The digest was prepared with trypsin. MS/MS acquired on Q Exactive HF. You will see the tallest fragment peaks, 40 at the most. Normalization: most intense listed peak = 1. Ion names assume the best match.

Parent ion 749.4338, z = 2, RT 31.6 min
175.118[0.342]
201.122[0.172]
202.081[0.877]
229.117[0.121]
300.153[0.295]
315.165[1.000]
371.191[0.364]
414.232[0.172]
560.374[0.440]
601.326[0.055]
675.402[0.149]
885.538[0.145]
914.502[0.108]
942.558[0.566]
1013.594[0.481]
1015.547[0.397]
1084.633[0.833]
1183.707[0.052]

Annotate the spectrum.
560.374 [y5+], 675.402 [y6+ +D], 885.538 [y8+ +PI], 942.558 [y9+ +G], 1013.594 [y10+ +A], 1084.633 [y11+ +A], 1183.707 [y12+ +V], 202.081 [b2+ +SN], 315.165 [b3+ +L], 414.232 [b4+ +V], 201.122 [internal ID-CO], 229.117 [internal ID]

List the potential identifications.
SNLVAAGPIDTIAKK
Match confidence: confident
Also possible: none close